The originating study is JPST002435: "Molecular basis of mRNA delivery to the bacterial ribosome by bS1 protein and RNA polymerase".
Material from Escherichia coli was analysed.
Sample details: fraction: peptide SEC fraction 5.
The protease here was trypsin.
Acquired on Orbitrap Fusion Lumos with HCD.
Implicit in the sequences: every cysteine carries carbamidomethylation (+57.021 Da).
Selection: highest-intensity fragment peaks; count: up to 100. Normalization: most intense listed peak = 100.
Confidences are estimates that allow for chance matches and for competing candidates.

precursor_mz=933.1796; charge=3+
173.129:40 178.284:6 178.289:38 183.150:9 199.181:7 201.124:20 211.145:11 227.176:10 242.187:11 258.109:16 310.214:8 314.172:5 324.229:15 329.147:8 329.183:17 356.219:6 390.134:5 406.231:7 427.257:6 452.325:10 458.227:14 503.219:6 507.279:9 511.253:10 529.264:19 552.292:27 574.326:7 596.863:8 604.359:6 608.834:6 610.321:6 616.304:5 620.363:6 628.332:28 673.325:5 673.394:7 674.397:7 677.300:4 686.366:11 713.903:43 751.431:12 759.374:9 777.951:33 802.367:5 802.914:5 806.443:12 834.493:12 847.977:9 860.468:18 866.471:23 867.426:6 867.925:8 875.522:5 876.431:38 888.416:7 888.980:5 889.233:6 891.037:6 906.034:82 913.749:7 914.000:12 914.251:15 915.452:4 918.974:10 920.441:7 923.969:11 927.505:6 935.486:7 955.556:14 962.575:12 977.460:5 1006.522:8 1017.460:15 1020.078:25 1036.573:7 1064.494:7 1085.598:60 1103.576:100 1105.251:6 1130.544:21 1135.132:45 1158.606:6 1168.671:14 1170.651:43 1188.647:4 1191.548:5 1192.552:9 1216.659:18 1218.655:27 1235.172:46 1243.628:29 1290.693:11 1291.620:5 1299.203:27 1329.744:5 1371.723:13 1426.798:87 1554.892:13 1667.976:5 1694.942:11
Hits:
* SLQEAVMEEIIKPILPAEWLTSATK [0.99]
PTMs: none
Calculated mass: 2796.4983 Da
Mass error: +6.7 ppm
Explained intensity: 70%
Backbone bonds with an ion: 20 of 24
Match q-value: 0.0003
Organism: Escherichia coli
Stretches of unproven order: S1-L2, S22-K25
Marked peaks: y10 1103.58, y13 1426.80, y19²⁺ 1085.60, y22²⁺ 1235.17, y20²⁺ 1135.13, y13²⁺ 713.90, y21²⁺ 1170.65, a2 173.13, y14²⁺ 777.95, b11 1243.63, b6 628.33, y23²⁺ 1299.20, y10²⁺ 552.29, y18²⁺ 1020.08, y23³⁺ 866.47, b10 1130.54, b2 201.12, b5 529.26, y11 1216.66, b3 329.18, QE internal 258.11, b9 1017.46, PIL internal 324.23, y17²⁺ 955.56, b4 458.23, y14 1554.89, b12 1371.72, y7 806.44, y15²⁺ 834.49, b12²⁺ 686.37, b15 1694.94, PI internal 211.15, y23-NH3²⁺ 1290.69, IK internal 242.19, II internal 227.18, IIKP internal 452.33, b5-H2O 511.25, b7 759.37, b15²⁺ 847.98, PI-CO internal 183.15, y5 507.28, y9 1006.52, QEA internal 329.15, II-CO internal 199.18, y8 935.49, y4 406.23, b8 888.42, MEEI internal 503.22, b6-H2O 610.32, y11²⁺ 608.83, precursor-NH3³⁺ 927.51, EII internal 356.22, y16²⁺ 891.04, y6 620.36, MEE internal 390.13, y12 1329.74, y15 1667.98